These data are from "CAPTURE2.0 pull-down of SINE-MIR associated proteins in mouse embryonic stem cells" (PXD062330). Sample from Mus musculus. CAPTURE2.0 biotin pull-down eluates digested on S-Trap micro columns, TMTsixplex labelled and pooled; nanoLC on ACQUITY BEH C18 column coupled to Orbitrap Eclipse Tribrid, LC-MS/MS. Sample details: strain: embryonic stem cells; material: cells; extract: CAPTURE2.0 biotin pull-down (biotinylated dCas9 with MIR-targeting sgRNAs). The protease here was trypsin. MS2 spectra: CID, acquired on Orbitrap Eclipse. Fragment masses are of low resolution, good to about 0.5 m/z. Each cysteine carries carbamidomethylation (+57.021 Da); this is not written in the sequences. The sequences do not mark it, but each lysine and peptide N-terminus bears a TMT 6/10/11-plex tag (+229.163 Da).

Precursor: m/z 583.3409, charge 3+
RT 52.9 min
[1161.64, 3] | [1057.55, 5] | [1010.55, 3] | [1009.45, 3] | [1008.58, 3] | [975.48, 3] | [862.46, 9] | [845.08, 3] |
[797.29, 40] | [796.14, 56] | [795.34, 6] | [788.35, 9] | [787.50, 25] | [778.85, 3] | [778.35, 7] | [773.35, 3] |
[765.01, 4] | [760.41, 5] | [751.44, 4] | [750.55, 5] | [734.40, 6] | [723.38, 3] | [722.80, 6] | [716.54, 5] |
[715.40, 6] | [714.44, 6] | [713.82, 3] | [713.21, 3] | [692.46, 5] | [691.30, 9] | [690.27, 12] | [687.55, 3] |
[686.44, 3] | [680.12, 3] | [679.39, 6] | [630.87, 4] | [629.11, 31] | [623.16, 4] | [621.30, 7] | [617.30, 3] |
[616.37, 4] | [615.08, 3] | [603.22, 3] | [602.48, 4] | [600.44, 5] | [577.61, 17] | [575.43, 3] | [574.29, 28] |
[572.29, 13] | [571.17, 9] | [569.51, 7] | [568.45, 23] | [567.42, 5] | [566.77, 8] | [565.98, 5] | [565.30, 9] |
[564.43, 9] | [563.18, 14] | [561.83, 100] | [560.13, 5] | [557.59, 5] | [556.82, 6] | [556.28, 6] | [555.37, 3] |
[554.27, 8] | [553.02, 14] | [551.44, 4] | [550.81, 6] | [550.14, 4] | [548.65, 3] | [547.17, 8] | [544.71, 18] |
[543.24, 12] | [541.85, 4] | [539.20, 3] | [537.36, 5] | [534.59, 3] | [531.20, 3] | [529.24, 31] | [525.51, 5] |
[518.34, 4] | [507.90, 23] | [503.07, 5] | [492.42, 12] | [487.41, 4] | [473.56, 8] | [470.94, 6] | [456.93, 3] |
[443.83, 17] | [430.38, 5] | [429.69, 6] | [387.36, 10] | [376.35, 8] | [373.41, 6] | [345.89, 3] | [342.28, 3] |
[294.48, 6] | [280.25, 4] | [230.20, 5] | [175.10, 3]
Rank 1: KWLQLETSER
Probability correct: 0.99
Modified residues: only the fixed ones | Molecular formula: C73[13C]8H132N18[15N]2O22 | Theoretical neutral mass: 1747.0034 Da | Error: -1.5 ppm | Matched intensity: 21% | Bonds covered: 7 of 9 | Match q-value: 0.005 | Precursor neutral mass: 1747.001 Da
Identified fragments: 175.10: y1; 387.36: b2^2+; 443.83: b3^2+; 492.42: y4; 507.90: b4^2+; 564.43: b5^2+; 572.29: y9-18^2+; 577.61: precursor-18^3+; 621.30: y5; 629.11: b6^2+; 734.40: y6; 787.50: b9^2+; 862.46: y7; 975.48: y8; 1161.64: y9